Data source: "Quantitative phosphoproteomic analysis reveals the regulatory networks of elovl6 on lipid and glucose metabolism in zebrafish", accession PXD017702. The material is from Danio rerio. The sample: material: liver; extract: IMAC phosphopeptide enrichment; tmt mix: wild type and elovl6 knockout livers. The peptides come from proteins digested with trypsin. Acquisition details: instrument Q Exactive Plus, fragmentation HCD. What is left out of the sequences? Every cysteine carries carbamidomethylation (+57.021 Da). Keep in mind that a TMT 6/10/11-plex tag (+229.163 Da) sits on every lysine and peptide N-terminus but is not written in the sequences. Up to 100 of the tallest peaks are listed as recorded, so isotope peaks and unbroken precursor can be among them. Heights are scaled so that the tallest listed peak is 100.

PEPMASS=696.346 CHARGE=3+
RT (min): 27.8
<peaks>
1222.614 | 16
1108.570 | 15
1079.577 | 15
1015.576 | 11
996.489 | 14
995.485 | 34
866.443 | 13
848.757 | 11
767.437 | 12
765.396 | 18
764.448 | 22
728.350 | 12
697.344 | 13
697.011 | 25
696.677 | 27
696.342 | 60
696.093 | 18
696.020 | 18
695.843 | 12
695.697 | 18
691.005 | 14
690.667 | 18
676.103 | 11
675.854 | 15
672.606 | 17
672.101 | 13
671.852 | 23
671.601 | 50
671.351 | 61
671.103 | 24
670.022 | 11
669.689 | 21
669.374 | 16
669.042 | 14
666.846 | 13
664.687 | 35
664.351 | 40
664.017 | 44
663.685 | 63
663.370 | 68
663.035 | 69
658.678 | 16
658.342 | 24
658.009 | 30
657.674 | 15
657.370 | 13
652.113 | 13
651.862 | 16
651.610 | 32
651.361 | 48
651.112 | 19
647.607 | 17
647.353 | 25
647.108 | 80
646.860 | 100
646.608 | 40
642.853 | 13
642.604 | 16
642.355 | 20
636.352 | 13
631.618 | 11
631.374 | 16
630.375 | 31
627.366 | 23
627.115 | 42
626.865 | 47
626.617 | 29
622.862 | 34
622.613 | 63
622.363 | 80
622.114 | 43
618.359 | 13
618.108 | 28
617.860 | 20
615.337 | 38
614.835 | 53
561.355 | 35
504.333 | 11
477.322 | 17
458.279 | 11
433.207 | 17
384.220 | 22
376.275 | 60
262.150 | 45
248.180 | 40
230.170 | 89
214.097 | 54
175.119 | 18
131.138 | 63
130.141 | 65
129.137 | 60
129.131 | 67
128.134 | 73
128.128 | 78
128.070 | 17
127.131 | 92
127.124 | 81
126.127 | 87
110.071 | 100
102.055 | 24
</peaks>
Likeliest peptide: FTSAETEINHS[Phospho]GQK
Estimated confidence: 99%
Chemical formula: C81[13C]8H142N21[15N]2O32P; Theoretical neutral mass: 2086.0138 Da; Explained intensity: 46%; Bond coverage: 10 of 13; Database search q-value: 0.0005; Protein: Asialoglycoprotein receptor-like 1 isoform X1 (asgrl1, A0AC58G5M3); Location: 33-46; Organism: Danio rerio
Annotated peaks: 110.071 = Imm-H, 127.131 = reporter, 230.170 = cleaved tag, 126.127 = reporter, 127.124 = reporter, 128.128 = reporter, 128.134 = reporter, 129.131 = reporter, 130.141 = reporter, 131.138 = reporter, 663.685 = parent-H3PO4^3, 129.137 = reporter, 696.342 = parent^3, 376.275 = y1, 664.017 = parent-H3PO4^3+i, 664.351 = parent-H3PO4^3+2i, 561.355 = y3, 664.687 = parent-H3PO4^3+3i, 995.485 = b7, 630.375 = y4-H3PO4, 696.677 = parent^3+i, 697.011 = parent^3+2i, 102.055 = Imm-E, 384.220 = y5-H3PO4^2, 690.667 = parent-NH3^3, 765.396 = b5, 433.207 = y5^2, 631.374 = y4-H3PO4+i, 1222.614 = b9, 1108.570 = b8, 691.005 = parent-NH3^3+i, 996.489 = b7+i, 636.352 = b4, 866.443 = b6, 697.344 = parent^3+3i, 728.350 = y4, 767.437 = y5-H3PO4, 504.333 = y2